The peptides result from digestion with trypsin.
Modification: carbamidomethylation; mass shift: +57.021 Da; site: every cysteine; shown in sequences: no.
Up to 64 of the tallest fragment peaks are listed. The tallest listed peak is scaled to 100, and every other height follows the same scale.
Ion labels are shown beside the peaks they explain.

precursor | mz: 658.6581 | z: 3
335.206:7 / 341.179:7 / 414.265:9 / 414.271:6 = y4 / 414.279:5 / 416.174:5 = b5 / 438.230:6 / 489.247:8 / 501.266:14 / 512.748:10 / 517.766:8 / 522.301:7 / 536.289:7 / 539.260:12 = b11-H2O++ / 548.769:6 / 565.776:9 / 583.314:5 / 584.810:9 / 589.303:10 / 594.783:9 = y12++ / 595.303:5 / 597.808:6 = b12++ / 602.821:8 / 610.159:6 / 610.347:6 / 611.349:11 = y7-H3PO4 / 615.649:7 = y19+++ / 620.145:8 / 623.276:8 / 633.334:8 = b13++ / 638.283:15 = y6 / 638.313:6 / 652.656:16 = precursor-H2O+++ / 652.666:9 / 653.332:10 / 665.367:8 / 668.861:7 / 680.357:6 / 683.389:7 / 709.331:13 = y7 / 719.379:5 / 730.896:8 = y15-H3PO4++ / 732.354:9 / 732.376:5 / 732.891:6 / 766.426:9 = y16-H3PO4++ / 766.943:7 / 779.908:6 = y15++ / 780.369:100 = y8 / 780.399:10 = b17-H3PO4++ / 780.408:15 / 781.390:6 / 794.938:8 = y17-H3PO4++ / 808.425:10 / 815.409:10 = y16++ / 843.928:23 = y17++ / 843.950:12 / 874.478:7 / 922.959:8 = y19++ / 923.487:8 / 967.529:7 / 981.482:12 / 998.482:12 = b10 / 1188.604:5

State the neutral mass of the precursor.
1972.952 Da, found by subtracting 1.00728 from the m/z and multiplying the difference by 3.

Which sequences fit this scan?
EGTGALEKPDPVAAGS(ph)PGLK
Confidence: near certain
Alternative assignments: none found